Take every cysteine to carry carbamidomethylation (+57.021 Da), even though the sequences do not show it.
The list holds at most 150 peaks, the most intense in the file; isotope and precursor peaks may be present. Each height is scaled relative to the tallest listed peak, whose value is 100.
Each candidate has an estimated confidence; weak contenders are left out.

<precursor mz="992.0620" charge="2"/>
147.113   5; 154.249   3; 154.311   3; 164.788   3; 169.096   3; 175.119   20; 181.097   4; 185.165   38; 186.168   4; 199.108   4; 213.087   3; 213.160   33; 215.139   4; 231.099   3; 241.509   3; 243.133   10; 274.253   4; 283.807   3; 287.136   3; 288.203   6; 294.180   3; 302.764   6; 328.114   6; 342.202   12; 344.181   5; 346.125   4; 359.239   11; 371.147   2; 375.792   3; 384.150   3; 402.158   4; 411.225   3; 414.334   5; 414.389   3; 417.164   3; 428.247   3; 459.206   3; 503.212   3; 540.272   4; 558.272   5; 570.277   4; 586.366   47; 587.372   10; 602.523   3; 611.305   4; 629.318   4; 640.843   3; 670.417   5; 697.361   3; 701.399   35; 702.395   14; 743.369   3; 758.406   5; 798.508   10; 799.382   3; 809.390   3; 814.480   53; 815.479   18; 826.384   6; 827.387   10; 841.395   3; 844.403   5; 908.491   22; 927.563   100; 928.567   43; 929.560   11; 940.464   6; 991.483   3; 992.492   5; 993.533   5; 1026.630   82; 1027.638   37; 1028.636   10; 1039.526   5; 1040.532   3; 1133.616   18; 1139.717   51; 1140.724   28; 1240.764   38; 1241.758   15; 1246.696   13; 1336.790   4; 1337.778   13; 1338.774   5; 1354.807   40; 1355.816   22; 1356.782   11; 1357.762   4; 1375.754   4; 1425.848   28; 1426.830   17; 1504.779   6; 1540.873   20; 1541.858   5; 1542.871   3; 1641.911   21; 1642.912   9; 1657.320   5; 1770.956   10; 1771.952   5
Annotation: y1 175.119, a2 185.165, a2 M+1 186.168, int. ET-H2O 213.087, b2 213.160, int. TL 215.139, int. ET 231.099, int. LE 243.133, int. ANT 287.136, y2 288.203, int. ETD-H2O 328.114, b3 342.202, int. LET 344.181, int. ETD 346.125, y3 359.239, int. ETDA 417.164, int. NTLV 428.247, int. LETD 459.206, b5-H2O 540.272, b5 558.272, y5 586.366, y5 M+1 587.372, b6-H2O 611.305, b6 629.318, y6 701.399, y6 M+1 702.395, y7 814.480, y7 M+1 815.479, b8-H2O 826.384, b8-NH3 827.387, b8 844.403, y8 927.563, y8 M+1 928.567, b9-NH3 940.464, y9 1026.630, y9 M+1 1027.638, y9 M+2 1028.636, b10-NH3 1039.526, b10-NH3 M+1 1040.532, y10 1139.717, y10 M+1 1140.724, y11 1240.764, y11 M+1 1241.758, y12-H2O 1336.790, y12-NH3 1337.778, y12-NH3 M+1 1338.774, y12 1354.807, y12 M+1 1355.816, y13 1425.848, y14 1540.873, y15 1641.911, y15 M+1 1642.912, y16 1770.956, y16 M+1 1771.952
Rank 1: VLETDANTLVLLDNLAIR
Chance of being right: 0.99
Modified residues: none; Molecular formula: C87H151N23O29; Matched intensity: 80%; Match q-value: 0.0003; From protein: Dolichyl-diphosphooligosaccharide--protein glycosyltransferase 48 kDa subunit (Ost48, Q24319); Organism: Drosophila melanogaster; Observed mass: 1982.109 Da; Order taken from the database: V1-L2, N14-L15

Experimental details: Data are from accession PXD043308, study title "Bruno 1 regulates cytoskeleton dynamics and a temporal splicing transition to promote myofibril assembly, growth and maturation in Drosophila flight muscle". The sample material stems from Drosophila melanogaster. Experimental condition: material: flight muscle. Digestion: trypsin. These are HCD spectra acquired on Q Exactive HF.